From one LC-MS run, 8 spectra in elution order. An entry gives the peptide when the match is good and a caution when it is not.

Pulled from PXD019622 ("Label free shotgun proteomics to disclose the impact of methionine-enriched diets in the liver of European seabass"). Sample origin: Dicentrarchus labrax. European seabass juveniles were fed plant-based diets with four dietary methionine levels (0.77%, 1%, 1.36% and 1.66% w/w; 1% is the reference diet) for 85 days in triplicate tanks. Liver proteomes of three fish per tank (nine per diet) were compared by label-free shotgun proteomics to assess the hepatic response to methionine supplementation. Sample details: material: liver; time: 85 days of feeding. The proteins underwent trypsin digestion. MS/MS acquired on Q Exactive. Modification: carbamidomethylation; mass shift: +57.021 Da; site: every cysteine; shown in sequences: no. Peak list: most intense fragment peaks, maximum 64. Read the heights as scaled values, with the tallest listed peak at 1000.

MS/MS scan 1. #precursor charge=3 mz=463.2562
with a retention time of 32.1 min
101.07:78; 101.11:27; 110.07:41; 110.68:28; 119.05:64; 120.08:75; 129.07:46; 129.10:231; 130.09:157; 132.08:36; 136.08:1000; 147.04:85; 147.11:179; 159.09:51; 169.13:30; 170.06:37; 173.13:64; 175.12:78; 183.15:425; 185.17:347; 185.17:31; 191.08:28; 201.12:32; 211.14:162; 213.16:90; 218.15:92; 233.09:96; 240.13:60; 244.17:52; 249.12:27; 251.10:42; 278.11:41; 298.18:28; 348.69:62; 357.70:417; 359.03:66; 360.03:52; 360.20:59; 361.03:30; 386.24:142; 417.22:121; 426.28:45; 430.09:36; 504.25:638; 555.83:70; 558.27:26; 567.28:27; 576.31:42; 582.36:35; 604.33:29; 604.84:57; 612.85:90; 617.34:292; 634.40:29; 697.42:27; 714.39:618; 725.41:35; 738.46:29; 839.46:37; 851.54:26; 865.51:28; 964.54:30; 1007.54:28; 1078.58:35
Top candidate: YNCVIRPVPAAK
Posterior probability: 99%
Other possibilities: none close
Molecular formula: C62H102N18O16S
Share of listed intensity explained: 32%
Bonds covered: 8 of 11
Peak annotations:
- Imm-K, 101.11
- y1-18, 129.10
- y1-17, 130.09
- Imm-Y, 136.08
- y1, 147.11
- y2-17, 201.12
- y2, 218.15
- internal PAA, 240.13
- b2, 278.11
- y4, 386.24
- y8(2+), 426.28
- y10(2+), 555.83
- y6, 582.36
- y11-17(2+), 604.33
- y11(2+), 612.85
- y7, 738.46
- y8, 851.54

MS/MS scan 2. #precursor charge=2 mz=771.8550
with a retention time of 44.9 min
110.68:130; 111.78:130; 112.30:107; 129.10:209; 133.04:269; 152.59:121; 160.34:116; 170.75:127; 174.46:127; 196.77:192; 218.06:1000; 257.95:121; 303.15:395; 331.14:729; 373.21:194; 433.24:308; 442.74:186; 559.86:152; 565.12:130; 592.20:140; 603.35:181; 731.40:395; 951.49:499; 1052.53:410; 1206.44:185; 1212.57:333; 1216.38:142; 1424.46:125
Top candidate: GCIEAYASGM(ox)ALQR
Posterior probability: 60%
Other possibilities: something unlisted [40%]
Peak annotations:
- Imm-C(cam), 133.04
- b2, 218.06
- a3, 303.15
- b3, 331.14
- y11, 1212.57

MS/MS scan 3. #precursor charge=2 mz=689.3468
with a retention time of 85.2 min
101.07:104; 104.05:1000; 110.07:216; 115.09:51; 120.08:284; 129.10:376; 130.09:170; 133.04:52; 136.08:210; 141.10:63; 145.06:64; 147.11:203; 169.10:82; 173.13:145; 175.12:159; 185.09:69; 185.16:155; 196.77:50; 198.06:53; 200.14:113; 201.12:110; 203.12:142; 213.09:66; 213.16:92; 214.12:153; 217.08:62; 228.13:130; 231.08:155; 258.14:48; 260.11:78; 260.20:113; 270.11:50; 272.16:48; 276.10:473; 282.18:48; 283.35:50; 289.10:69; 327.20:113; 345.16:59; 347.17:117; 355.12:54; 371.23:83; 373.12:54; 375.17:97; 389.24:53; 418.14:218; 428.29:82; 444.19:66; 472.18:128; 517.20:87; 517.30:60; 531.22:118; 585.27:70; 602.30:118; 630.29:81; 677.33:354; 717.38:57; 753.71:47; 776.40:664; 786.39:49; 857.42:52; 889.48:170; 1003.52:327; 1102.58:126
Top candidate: SGMVNIVCQELK
Posterior probability: 99%
Other possibilities: none close
Molecular formula: C57H100N16O19S2
Share of listed intensity explained: 70%
Bonds covered: 10 of 11
Peak annotations:
- Imm-Q, 101.07
- Imm-M, 104.05
- y1-18, 129.10
- y1-17, 130.09
- Imm-C(cam), 133.04
- b2, 145.06
- y1, 147.11
- internal IV-28, 185.16
- internal NI-28, 200.14
- internal IV, 213.16
- internal VN, 214.12
- internal NI, 228.13
- internal VC, 260.11
- y2, 260.20
- b3, 276.10
- internal CQ, 289.10
- internal VNI, 327.20
- internal MVN, 345.16
- a4, 347.17
- y3-18, 371.23
- b4, 375.17
- y3, 389.24
- internal CQE, 418.14
- b5-17, 472.18
- internal VCQE, 517.20
- y4, 517.30
- internal CQEL, 531.22
- b6-17, 585.27
- b6, 602.30
- y5, 677.33
- y6, 776.40
- y7, 889.48
- y8, 1003.52
- y9, 1102.58

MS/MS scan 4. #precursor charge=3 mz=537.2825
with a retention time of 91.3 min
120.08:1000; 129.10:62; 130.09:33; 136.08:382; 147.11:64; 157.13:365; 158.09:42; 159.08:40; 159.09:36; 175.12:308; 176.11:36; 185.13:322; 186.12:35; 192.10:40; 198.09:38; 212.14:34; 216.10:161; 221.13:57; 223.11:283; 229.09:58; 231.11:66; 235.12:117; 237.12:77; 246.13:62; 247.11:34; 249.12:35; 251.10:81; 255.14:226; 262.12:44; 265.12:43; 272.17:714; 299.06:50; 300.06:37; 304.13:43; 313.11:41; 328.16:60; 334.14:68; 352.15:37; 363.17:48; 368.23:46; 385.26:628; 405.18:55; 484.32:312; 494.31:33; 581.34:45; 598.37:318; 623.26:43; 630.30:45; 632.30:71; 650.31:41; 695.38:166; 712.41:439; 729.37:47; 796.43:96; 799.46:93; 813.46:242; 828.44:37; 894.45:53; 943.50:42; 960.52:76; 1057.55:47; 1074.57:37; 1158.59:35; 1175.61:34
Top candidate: IASYTNFTNNVLPR
Posterior probability: 99%
Other possibilities: none close
Molecular formula: C72H112N20O22
Share of listed intensity explained: 87%
Bonds covered: 11 of 13
Peak annotations:
- Imm-F, 120.08
- Imm-Y, 136.08
- a2, 157.13
- y1-17, 158.09
- internal AS, 159.08
- y1, 175.12
- b2, 185.13
- internal TN-18, 198.09
- internal TN, 216.10
- internal FT-28, 221.13
- internal SY-28, 223.11
- internal NN, 229.09
- internal FT-18, 231.11
- internal YT-28, 237.12
- internal YT-18, 247.11
- internal FT, 249.12
- internal SY, 251.10
- y2-17, 255.14
- internal NF, 262.12
- internal YT, 265.12
- y2, 272.17
- internal NNV, 328.16
- internal SYT-18, 334.14
- internal SYT, 352.15
- internal TNF, 363.17
- y3-17, 368.23
- y3, 385.26
- y4, 484.32
- y5-17, 581.34
- y5, 598.37
- b6-18, 632.30
- b6, 650.31
- y6-17, 695.38
- y6, 712.41
- y7-17, 796.43
- y7, 813.46
- y8-17, 943.50
- y8, 960.52
- y9-17, 1057.55
- y9, 1074.57
- y10-17, 1158.59
- y10, 1175.61

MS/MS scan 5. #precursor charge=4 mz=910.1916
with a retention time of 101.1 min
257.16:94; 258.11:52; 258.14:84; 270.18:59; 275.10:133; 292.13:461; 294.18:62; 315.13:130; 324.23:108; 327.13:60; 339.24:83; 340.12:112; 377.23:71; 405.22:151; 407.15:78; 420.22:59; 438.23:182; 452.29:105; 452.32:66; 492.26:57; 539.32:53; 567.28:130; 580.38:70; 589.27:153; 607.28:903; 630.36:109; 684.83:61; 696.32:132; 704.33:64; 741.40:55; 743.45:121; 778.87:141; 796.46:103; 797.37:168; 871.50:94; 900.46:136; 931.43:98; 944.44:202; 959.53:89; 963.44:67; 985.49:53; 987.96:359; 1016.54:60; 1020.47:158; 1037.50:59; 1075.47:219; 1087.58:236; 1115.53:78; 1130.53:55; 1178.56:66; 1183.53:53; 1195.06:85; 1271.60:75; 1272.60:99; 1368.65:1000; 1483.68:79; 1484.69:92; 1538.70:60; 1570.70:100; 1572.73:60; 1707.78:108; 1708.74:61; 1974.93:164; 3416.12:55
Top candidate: YQKPIIQSEYGADAVPGLHSDPPVMFTEEYQK
Posterior probability: 99%
Other possibilities: none close
Molecular formula: C165H245N39O52S
Share of listed intensity explained: 79%
Bonds covered: 20 of 31
Peak annotations:
- y2-18, 257.16
- internal ADA, 258.11
- y2-17, 258.14
- b2-17, 275.10
- b2, 292.13
- internal PPV, 294.18
- internal GADA, 315.13
- internal PII, 324.23
- internal KPI, 339.24
- internal HSD, 340.12
- internal PGLH, 405.22
- internal YGAD, 407.15
- b3, 420.22
- y3, 438.23
- internal PIIQ, 452.29
- internal KPII, 452.32
- internal PGLHS, 492.26
- internal PIIQS, 539.32
- y4, 567.28
- internal PGLHSD, 607.28
- b5, 630.36
- y11(2+), 684.83
- y5, 696.32
- b6, 743.45
- y6, 797.37
- b7, 871.50
- b17-18(2+), 900.46
- y7, 944.44
- y17(2+), 987.96
- y18(2+), 1037.50
- y8, 1075.47
- b9, 1087.58
- y20(2+), 1130.53
- y10, 1271.60
- y10 iso1, 1272.60
- y11, 1368.65
- y12, 1483.68
- y12 iso1, 1484.69
- y13, 1570.70
- y14, 1707.78
- y17, 1974.93

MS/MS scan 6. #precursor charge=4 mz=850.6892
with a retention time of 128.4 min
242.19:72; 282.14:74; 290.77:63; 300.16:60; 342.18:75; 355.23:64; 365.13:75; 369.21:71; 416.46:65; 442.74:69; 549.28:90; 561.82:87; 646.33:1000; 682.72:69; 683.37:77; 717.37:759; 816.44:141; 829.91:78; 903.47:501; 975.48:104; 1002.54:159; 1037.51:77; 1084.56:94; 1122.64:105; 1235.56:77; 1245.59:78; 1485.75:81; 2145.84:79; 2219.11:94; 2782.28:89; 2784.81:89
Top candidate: LKPPFPADVGVFGCPTTVANVETVSVAPTICR
Posterior probability: 90%
Other possibilities: none close
Molecular formula: C152H243N39O45S2
Share of listed intensity explained: 70%
Bonds covered: 9 of 31
Peak annotations:
- b2, 242.19
- internal PTT-18, 282.14
- internal PTT, 300.16
- internal PPF, 342.18
- internal FGC, 365.13
- internal VAPT, 369.21
- y4, 549.28
- y5, 646.33
- y6, 717.37
- y7, 816.44
- y8, 903.47
- y9, 1002.54
- b21(2+), 1084.56
- b14, 1485.75

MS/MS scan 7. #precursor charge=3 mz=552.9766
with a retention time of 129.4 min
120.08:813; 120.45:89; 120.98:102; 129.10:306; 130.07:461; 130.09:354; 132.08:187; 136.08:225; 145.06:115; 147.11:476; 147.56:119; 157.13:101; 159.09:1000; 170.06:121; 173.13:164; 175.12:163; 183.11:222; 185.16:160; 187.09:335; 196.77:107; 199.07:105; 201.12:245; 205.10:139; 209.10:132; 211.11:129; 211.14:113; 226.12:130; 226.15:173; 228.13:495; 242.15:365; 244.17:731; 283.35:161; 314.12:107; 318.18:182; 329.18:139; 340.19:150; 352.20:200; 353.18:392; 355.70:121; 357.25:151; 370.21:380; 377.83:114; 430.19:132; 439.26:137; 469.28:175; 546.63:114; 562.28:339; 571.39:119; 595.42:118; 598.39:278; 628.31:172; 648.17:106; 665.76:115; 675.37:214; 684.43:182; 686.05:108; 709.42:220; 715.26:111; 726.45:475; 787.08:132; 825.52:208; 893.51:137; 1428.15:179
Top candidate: LNTVSMWVQLQIPK
Posterior probability: 99%
Other possibilities: none close
Molecular formula: C76H125N19O20S
Share of listed intensity explained: 41%
Bonds covered: 8 of 13
Peak annotations:
- y1-18, 129.10
- y1-17, 130.09
- y1, 147.11
- Imm-W, 159.09
- b2-17, 211.11
- y2-18, 226.15
- b2, 228.13
- y2, 244.17
- b3, 329.18
- y3, 357.25
- internal QLQ, 370.21
- internal VQLQ, 469.28
- y5, 598.39
- b6-18, 628.31
- y6-17, 709.42
- y6, 726.45
- y7, 825.52

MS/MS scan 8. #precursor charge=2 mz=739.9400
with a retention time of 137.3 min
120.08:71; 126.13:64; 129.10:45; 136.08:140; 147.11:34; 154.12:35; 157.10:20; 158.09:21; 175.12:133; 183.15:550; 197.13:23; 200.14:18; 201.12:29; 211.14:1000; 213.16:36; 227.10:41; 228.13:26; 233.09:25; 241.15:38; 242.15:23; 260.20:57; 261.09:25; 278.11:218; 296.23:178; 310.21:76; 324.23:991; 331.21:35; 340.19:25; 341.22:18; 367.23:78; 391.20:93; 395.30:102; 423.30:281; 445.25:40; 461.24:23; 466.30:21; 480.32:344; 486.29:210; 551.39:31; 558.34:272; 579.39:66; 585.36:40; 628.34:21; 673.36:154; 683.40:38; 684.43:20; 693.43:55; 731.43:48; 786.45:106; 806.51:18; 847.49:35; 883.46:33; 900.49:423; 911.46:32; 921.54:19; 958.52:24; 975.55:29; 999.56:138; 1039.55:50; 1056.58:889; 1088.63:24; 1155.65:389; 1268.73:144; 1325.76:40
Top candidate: IPQQILQGLVDVR
Posterior probability: 40%
Other possibilities: something unlisted [60%]
Peak annotations:
- y1-17, 158.09
- y1, 175.12
- a2, 183.15
- b2, 211.14
- y12(2+), 683.40
- b6, 693.43
- p-17(2+), 731.43
- y7, 786.45
- y11, 1268.73